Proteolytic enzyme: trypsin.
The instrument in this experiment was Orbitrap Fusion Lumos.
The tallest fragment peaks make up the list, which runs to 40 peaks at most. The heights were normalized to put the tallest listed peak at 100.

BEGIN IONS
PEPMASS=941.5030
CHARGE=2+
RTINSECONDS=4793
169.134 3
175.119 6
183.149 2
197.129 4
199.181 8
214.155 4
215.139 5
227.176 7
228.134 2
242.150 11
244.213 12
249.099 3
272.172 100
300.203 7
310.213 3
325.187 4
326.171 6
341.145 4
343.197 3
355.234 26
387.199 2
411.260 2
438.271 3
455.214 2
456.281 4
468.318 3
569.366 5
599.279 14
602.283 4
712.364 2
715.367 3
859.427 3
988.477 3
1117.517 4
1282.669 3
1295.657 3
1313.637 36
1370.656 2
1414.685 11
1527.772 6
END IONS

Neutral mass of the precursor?
1880.991 Da [(m/z − 1.00728) × 2].

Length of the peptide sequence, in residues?
16 amino acid residues.

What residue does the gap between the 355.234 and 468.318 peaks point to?
Peak-to-peak difference 113.084; matches leucine or isoleucine (L/I), residue mass 113.084.

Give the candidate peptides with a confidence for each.
LLQITPVEEFIPDDPR, 99%

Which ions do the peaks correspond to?
169.134 is internal PV-CO | 175.119 is y1 | 197.129 is internal PV | 199.181 is a2 | 214.155 is internal LQ-CO | 215.139 is internal IT | 227.176 is b2 | 242.150 is internal LQ | 272.172 is y2 | 325.187 is internal QIT-H2O | 326.171 is internal PVE | 343.197 is internal QIT | 355.234 is b3 | 387.199 is y3 | 411.260 is internal ITPV | 455.214 is internal PVEE | 456.281 is internal LQIT | 468.318 is b4 | 569.366 is b5 | 599.279 is y5 | 602.283 is internal PVEEF | 712.364 is y6 | 715.367 is internal PVEEFI | 859.427 is y7 | 988.477 is y8 | 1117.517 is y9 | 1313.637 is y11 | 1414.685 is y12 | 1527.772 is y13

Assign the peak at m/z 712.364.
The ion at m/z 712.364 is y6, corresponding to the last 6 residues (IPDDPR), charge 1+.

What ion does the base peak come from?
The ion y2 accounts for m/z 272.172: the last 2 residues (PR), charge 1+.

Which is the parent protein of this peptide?
Meiotic recombination repair protein (EHI_164070, C4MBP0), residues 160 to 175.